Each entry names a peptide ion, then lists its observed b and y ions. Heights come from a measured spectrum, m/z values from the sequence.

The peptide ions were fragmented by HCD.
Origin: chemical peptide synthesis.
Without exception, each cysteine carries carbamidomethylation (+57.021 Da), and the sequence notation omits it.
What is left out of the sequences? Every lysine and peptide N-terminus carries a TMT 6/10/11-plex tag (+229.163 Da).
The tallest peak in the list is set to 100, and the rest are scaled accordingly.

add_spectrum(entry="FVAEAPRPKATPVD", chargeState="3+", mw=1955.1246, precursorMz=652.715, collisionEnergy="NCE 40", peak_list=[(233.113,9,"y2"),(330.166,33,"y3"),(377.239,65,"b1"),(431.214,6,"y4"),(476.307,61,"b2"),(500.793,13,"b7++"),(547.344,48,"b3"),(605.361,11,"y9++"),(640.880,41,"y10++"),(676.387,100,"b4"),(705.401,5,"y11++"),(727.948,5,"b9++"),(740.920,12,"y12++"),(747.424,45,"b5"),(763.466,4,"b10++"),(790.454,15,"y13++"),(813.990,4,"b11++"),(844.477,6,"b6"),(956.561,18,"y7"),(1480.832,4,"y12")])

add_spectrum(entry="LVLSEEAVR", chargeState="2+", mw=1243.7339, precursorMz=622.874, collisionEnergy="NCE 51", peak_list=[(175.119,100,"y1"),(274.187,9,"y2"),(343.254,95,"b1"),(345.224,25,"y3"),(442.323,73,"b2"),(474.267,14,"y4"),(555.407,38,"b3"),(603.310,3,"y5"),(642.439,28,"b4"),(690.342,5,"y6"),(771.481,18,"b5"),(803.426,4,"y7"),(900.524,6,"b6"),(902.494,3,"y8")])

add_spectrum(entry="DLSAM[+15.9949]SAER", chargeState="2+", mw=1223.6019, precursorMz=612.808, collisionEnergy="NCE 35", peak_list=[(175.119,100,"y1"),(304.162,5,"y2"),(345.197,62,"b1"),(375.199,21,"y3"),(458.281,23,"b2"),(462.231,15,"y4"),(545.313,25,"b3"),(616.350,40,"b4"),(680.303,3,"y6"),(763.386,8,"b5"),(767.335,5,"y7"),(850.418,5,"b6"),(880.419,10,"y8"),(921.455,6,"b7"),(1050.497,10,"b8")])

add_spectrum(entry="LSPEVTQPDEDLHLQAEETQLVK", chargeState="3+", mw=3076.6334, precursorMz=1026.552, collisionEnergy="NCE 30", peak_list=[(343.254,42,"b1"),(376.276,100,"y1"),(430.286,49,"b2"),(475.344,48,"y2"),(588.428,31,"y3"),(656.382,35,"b4"),(716.487,26,"y4"),(755.450,44,"b5"),(762.933,27,"y11++"),(817.534,41,"y5"),(819.475,13,"y12++"),(845.928,66,"b13++"),(856.498,33,"b6"),(876.988,3,"y13++"),(902.470,31,"b14++"),(941.510,7,"y14++"),(946.577,34,"y6"),(966.499,43,"b15++"),(984.556,95,"b7"),(1002.018,13,"b16++"),(1047.549,18,"y16++"),(1066.539,10,"b17++"),(1075.620,47,"y7"),(1131.060,7,"b18++"),(1146.657,66,"y8"),(1196.636,21,"b9"),(1245.614,8,"b20++"),(1274.715,71,"y9"),(1302.156,6,"b21++"),(1324.684,4,"y21++"),(1325.679,19,"b10"),(1351.690,9,"b22++"),(1368.200,4,"y22++"),(1387.799,52,"y10"),(1440.706,64,"b11"),(1524.858,13,"y11"),(1553.790,50,"b12")])

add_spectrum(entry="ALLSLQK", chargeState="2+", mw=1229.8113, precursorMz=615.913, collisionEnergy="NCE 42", peak_list=[(301.207,100,"b1"),(376.276,47,"y1"),(414.291,86,"b2"),(504.334,32,"y2"),(527.375,49,"b3"),(614.407,48,"b4"),(617.418,20,"y3"),(704.450,38,"y4"),(727.492,12,"b5"),(817.534,17,"y5"),(855.550,8,"b6"),(930.619,8,"y6")])

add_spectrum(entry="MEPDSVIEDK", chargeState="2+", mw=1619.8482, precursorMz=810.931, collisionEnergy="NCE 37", peak_list=[(361.211,66,"b1"),(376.276,100,"y1"),(490.253,95,"b2"),(491.303,26,"y2"),(587.306,3,"b3"),(620.345,33,"y3"),(702.333,58,"b4"),(733.429,29,"y4"),(789.365,31,"b5"),(832.498,7,"y5"),(888.433,28,"b6"),(919.530,32,"y6"),(1001.518,13,"b7"),(1034.557,5,"y7"),(1130.560,10,"b8"),(1131.609,41,"y8"),(1245.587,17,"b9"),(1260.652,7,"y9")])